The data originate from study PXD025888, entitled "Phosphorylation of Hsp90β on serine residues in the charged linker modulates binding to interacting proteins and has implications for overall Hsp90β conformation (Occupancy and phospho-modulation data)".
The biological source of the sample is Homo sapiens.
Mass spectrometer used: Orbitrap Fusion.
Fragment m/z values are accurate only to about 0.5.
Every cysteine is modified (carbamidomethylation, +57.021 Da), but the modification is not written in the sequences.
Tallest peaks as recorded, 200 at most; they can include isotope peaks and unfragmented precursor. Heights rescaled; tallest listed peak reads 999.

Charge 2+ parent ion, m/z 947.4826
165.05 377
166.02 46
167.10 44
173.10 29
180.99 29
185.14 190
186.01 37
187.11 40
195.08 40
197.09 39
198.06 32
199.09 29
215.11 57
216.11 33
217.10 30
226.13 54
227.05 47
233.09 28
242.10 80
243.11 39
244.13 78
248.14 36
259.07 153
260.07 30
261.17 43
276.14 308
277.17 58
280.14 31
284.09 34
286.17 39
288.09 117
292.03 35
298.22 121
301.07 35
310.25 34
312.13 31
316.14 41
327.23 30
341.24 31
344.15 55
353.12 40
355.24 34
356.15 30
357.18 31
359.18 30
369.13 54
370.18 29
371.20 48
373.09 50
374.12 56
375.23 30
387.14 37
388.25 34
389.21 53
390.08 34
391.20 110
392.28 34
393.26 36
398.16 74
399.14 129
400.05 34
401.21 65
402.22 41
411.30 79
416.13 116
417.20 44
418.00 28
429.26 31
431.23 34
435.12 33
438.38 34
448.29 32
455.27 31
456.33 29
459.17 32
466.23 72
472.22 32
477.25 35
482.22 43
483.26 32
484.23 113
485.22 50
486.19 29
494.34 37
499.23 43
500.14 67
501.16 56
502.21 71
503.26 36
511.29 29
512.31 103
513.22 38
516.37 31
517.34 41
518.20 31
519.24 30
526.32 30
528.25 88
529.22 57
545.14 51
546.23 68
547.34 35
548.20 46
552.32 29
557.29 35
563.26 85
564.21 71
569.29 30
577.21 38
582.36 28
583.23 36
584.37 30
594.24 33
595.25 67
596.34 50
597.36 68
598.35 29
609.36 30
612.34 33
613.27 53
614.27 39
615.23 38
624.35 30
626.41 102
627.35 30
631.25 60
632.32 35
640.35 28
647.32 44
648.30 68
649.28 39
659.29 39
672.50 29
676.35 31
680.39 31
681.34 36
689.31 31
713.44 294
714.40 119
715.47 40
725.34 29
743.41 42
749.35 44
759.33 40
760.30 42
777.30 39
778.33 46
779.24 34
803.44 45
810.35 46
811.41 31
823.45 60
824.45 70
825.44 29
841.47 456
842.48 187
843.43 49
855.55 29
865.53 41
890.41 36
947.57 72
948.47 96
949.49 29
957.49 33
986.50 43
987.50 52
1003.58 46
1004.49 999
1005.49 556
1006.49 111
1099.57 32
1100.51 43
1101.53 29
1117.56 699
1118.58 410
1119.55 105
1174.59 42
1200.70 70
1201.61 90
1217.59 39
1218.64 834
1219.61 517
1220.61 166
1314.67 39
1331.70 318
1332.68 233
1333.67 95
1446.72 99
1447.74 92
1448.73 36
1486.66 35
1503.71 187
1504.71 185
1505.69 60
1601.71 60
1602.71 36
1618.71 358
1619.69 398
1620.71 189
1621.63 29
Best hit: FQDGDLTLYQSNTILR[Label:13C(6)15N(4)]
Estimated confidence: very high
Mods: a heavy SILAC label on R16 | Chemical formula: C77[13C]6H130N18[15N]4O28 | Calculated mass: 1892.9508 Da | Explained intensity: 57% | Cleavages seen: 14 of 15 | From protein: Glutathione S-transferase P (GSTP1, P09211) | Position in protein: 56-71 | Protein's organism: Homo sapiens | Measured neutral mass: 1892.951 Da
Peak assignments:
| m/z | ion |
|---|---|
| 185.14 | y1 |
| 248.14 | a2 |
| 259.07 | b2-17 |
| 276.14 | b2 |
| 280.14 | y2-18 |
| 298.22 | y2 |
| 373.09 | b3-18 |
| 374.12 | b3-17 |
| 391.20 | b3 |
| 392.28 | b3 isotope |
| 393.26 | y3-18 |
| 411.30 | y3 |
| 431.23 | b4-17 |
| 512.31 | y4 |
| 513.22 | y4 isotope |
| 545.14 | b5-18 |
| 546.23 | b5-17 |
| 563.26 | b5 |
| 609.36 | y5-17 |
| 626.41 | y5 |
| 627.35 | y5 isotope |
| 648.30 | a6 |
| 659.29 | b6-17 |
| 676.35 | b6 |
| 713.44 | y6 |
| 714.40 | y6 isotope |
| 749.35 | a7 |
| 759.33 | b7-18 |
| 760.30 | b7-17 |
| 777.30 | b7 |
| 823.45 | y7-18 |
| 824.45 | y7-17 |
| 825.44 | y7-17 isotope |
| 841.47 | y7 |
| 842.48 | y7 isotope |
| 890.41 | b8 |
| 986.50 | y8-18 |
| 987.50 | y8-17 |
| 1004.49 | y8 |
| 1005.49 | y8 isotope |
| 1099.57 | y9-18 |
| 1117.56 | y9 |
| 1118.58 | y9 isotope |
| 1201.61 | y10-17 |
| 1218.64 | y10 |
| 1219.61 | y10 isotope |
| 1314.67 | y11-17 |
| 1331.70 | y11 |
| 1332.68 | y11 isotope |
| 1446.72 | y12 |
| 1447.74 | y12 isotope |
| 1503.71 | y13 |
| 1504.71 | y13 isotope |
| 1618.71 | y14 |
| 1619.69 | y14 isotope |